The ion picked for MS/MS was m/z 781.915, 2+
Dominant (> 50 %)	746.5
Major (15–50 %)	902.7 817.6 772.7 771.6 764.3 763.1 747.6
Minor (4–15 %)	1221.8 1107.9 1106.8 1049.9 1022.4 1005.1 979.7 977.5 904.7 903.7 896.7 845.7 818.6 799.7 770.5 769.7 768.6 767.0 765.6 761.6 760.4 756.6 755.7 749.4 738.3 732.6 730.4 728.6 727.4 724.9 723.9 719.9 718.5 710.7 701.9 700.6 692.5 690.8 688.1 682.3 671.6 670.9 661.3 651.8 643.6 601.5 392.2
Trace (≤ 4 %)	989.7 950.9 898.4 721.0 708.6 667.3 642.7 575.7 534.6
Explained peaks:
y4: 534.6
b6-H2O: 643.6
b6 or y12 2+: 661.3
b7-H2O: 700.6
b7: 718.5
y6-H2O: 728.6
y6: 746.5
y6 iso1: 747.6
b8-H2O: 799.7
b8: 817.6
b8 iso1: 818.6
y7: 845.7
b9-H2O: 896.7
y8: 902.7
y8 iso1: 903.7
y9: 1049.9
y10: 1106.8
y10 iso1: 1107.9
y11: 1221.8
Match: ELVDGFGVPDFVLR
Estimated confidence: near certain, 99%
Could also be: nothing close
Modifications: none | Intensity explained: 51% | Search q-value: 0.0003 | Order not shown by the fragments: E1-V3, P9-D10, F11-R14

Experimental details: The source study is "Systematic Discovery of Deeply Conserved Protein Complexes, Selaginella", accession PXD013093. Species of origin: Selaginella moellendorffii. Sample conditions: run type: fraction series; material: green tissue; extract: native protein extract, size exclusion chromatography; fraction: SEC fraction 06. Cleavage enzyme: trypsin. The data come from Orbitrap Fusion Lumos. Fragment m/z values are accurate only to about 0.5.